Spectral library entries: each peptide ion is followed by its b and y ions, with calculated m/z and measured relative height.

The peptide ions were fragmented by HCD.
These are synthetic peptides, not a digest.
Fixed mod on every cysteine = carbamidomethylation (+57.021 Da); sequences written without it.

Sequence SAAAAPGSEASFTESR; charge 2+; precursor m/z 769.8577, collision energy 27
- mz=159.076; ab=35; annotation=b2
- mz=175.119; ab=2; annotation=y1
- mz=230.114; ab=144; annotation=b3
- mz=262.151; ab=26; annotation=y2
- mz=301.151; ab=279; annotation=b4
- mz=372.188; ab=214; annotation=b5
- mz=391.194; ab=6; annotation=y3
- mz=469.241; ab=9; annotation=b6
- mz=492.241; ab=15; annotation=y4
- mz=526.262; ab=5; annotation=b7
- mz=584.267; ab=541; annotation=y11^2
- mz=613.294; ab=6; annotation=b8
- mz=619.786; ab=129; annotation=y12^2
- mz=639.310; ab=13; annotation=y5
- mz=655.305; ab=5; annotation=y13^2
- mz=690.823; ab=5; annotation=y14^2
- mz=726.342; ab=36; annotation=y6
- mz=742.337; ab=6; annotation=b9
- mz=797.379; ab=48; annotation=y7
- mz=813.374; ab=4; annotation=b10
- mz=926.421; ab=24; annotation=y8
- mz=1013.453; ab=24; annotation=y9
- mz=1070.475; ab=52; annotation=y10
- mz=1167.528; ab=999; annotation=y11
- mz=1238.565; ab=90; annotation=y12
- mz=1309.602; ab=22; annotation=y13
- mz=1380.639; ab=4; annotation=y14

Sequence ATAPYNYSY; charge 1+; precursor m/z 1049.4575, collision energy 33
- mz=173.092; ab=69; annotation=b2
- mz=182.081; ab=76; annotation=y1
- mz=244.129; ab=86; annotation=b3
- mz=269.113; ab=317; annotation=y2
- mz=341.182; ab=229; annotation=b4
- mz=432.177; ab=252; annotation=y3
- mz=504.245; ab=161; annotation=b5
- mz=546.219; ab=160; annotation=y4
- mz=618.288; ab=155; annotation=b6
- mz=709.283; ab=55; annotation=y5
- mz=781.352; ab=209; annotation=b7
- mz=806.336; ab=999; annotation=y6
- mz=868.384; ab=40; annotation=b8
- mz=877.373; ab=218; annotation=y7

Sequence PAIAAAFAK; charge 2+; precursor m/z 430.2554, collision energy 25
- mz=147.113; ab=99; annotation=y1
- mz=169.097; ab=999; annotation=b2
- mz=218.150; ab=91; annotation=y2
- mz=282.181; ab=245; annotation=b3
- mz=346.211; ab=28; annotation=y7^2
- mz=353.218; ab=97; annotation=b4
- mz=365.218; ab=76; annotation=y3
- mz=381.729; ab=2; annotation=y8^2
- mz=424.255; ab=42; annotation=b5
- mz=436.255; ab=84; annotation=y4
- mz=495.293; ab=65; annotation=b6
- mz=507.293; ab=190; annotation=y5
- mz=578.330; ab=564; annotation=y6
- mz=642.361; ab=38; annotation=b7
- mz=691.414; ab=736; annotation=y7
- mz=713.398; ab=11; annotation=b8
- mz=762.451; ab=472; annotation=y8